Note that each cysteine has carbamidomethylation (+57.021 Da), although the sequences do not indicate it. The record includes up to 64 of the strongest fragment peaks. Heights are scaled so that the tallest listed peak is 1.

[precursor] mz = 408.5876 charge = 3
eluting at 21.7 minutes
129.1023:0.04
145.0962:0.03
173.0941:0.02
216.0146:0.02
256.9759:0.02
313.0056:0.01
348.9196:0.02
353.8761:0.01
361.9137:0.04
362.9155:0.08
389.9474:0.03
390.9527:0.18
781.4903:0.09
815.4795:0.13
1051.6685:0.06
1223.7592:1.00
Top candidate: TAAAKPVAKPAAK [speculative]; or TAAAKPAAKPVAK [speculative]; or TAAAKPAVKPAAK [speculative]
More than one sequence is compatible with the scan.
Assigned peaks, assuming the first: y3(2+) = 145.0962, y8 = 781.4903, y11 = 1051.6685, b2 = 173.0941, y1-18 = 129.1023

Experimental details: Sample source (organism): Pseudomonas fluorescens. Pseudomonas fluorescens isolates from an apple packhouse that inhibit Listeria on solid media were profiled by whole-cell lysate proteomics to compare secretion system proteins, especially the type VI secretion system, among strains. Four strains were analysed. Conditions of this sample: material: cells; medium: BHI broth; time: 24 h growth; extract: whole-cell lysate, tryptic digest. Protein digestion was performed with trypsin. The spectra were recorded on TripleTOF 6600.